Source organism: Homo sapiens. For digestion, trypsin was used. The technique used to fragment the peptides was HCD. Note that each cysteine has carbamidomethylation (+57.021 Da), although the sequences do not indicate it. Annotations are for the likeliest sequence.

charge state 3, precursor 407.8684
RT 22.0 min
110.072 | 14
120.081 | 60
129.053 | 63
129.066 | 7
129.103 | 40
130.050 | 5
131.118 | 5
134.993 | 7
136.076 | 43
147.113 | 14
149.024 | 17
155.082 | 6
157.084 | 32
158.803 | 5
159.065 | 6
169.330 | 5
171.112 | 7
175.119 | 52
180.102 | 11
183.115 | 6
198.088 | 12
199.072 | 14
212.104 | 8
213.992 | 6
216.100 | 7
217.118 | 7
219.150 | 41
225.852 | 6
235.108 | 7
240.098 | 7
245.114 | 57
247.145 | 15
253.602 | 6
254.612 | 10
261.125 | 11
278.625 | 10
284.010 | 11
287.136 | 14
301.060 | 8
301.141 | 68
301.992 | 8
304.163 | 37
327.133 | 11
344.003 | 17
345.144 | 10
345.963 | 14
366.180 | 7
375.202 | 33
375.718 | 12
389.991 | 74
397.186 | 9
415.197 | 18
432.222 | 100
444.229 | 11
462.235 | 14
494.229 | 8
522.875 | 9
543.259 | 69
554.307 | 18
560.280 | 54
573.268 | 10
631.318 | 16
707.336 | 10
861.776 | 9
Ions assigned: {"Imm-F": 120.08, "y_1": 175.12, "internal-QS-H2O": 198.09, "internal-QS": 216.10, "a_2": 219.15, "b_2": 247.15, "y_2-NH3": 287.14, "y_2": 304.16, "internal-QSE-H2O": 327.13, "internal-QSE": 345.14, "b_3": 375.20, "y_3-NH3": 415.20, "y_3": 432.22, "b_4-H2O": 444.23, "b_4": 462.24, "y_4-NH3": 543.26, "y_4": 560.28, "b_5-H2O": 573.27, "y_5": 631.32}
First choice: FVQSEAQQER, 99%
Modifications: none; Monoisotopic mass: 1220.5786 Da; Precursor mass error: +3.9 ppm; Protein: Cell division cycle 7-related protein kinase (CDC7, O00311); Position in protein: 213-222; Order taken from the database: F1-V2